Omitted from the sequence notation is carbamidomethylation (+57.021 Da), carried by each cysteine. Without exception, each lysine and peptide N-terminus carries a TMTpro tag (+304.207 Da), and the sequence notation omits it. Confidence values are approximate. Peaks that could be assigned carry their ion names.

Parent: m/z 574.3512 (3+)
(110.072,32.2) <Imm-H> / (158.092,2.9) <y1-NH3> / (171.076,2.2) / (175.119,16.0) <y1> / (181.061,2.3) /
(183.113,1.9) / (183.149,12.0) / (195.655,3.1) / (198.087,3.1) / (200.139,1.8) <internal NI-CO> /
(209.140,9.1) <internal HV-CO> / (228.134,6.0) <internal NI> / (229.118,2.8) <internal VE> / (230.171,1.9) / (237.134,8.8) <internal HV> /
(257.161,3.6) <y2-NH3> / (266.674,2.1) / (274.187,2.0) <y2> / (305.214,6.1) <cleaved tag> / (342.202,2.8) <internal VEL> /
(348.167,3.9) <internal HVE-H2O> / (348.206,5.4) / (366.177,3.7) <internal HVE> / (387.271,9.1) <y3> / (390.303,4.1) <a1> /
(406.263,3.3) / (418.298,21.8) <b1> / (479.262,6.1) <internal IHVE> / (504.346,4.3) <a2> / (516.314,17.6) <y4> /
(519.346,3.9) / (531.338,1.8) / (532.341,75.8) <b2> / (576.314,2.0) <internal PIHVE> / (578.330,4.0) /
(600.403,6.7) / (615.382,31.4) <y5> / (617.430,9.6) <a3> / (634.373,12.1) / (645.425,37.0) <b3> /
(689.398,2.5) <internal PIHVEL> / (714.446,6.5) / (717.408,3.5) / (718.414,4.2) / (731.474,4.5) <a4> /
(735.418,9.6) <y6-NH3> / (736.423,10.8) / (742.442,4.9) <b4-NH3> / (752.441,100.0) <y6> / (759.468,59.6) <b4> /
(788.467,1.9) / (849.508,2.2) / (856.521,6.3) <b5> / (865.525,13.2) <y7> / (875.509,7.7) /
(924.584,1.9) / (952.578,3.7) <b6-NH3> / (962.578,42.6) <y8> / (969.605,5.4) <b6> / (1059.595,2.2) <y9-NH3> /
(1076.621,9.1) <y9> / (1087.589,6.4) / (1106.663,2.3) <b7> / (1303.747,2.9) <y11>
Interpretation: LNINPIHVELVR
Chance of being right: 99%
Calculated mass: 1720.0320 Da; Bond coverage: 11 of 11; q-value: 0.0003; Measured neutral mass: 1720.032 Da; Stretches of unproven order: none

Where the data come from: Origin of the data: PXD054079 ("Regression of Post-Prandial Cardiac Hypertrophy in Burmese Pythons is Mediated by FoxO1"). Origin (species): Python bivittatus. Sample conditions: material: heart ventricle tissue; mixed: pooled feeding timepoints (TMT multiplex). Cleaved with trypsin. Mass spectrometer used: Q Exactive HF-X. Multiply charged fragments may be listed at their singly charged m/z, since the data were charge-deconvoluted.